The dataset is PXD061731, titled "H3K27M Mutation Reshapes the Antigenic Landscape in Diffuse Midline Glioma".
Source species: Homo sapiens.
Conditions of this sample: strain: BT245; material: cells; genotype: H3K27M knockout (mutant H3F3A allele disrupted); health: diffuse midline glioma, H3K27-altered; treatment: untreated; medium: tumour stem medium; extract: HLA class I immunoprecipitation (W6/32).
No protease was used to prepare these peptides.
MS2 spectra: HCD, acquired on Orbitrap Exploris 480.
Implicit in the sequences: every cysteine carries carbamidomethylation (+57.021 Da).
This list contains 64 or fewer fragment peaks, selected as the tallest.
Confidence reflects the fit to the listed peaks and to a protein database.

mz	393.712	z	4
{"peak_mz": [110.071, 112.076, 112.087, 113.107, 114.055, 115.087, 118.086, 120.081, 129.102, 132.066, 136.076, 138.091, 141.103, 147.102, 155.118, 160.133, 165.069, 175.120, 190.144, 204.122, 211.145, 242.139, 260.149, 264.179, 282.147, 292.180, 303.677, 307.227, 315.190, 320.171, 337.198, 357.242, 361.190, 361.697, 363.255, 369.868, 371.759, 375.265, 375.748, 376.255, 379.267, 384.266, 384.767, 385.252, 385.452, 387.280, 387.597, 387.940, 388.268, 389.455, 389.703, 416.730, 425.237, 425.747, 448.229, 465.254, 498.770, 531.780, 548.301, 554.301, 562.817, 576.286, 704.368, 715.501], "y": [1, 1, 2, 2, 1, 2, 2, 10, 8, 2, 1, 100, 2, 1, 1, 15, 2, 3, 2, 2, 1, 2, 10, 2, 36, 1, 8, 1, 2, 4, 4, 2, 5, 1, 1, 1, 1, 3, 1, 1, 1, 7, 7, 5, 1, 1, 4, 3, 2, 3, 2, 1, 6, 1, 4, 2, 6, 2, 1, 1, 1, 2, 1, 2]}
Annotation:
mz,ion
175.120,y1+
303.677,y4++
361.190,y5++
425.237,y6++
498.770,y7++
320.171,b2+
448.229,b3+
576.286,b4+
292.180,a2+
389.455,precursor-NH3++++
112.087,imm(R-NH3)
120.081,imm(F)
136.076,imm(Y)
389.703,precursor-NH3++++ 13C
Call: RYQQFKDFQRR
How sure: 0.99
Theoretical neutral mass: 1570.8117 Da; Explained intensity: 18%; Cleavages seen: 7 of 10; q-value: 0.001; Neutral mass: 1570.819 Da; Order not shown by the fragments: R1-Y2, F8-R10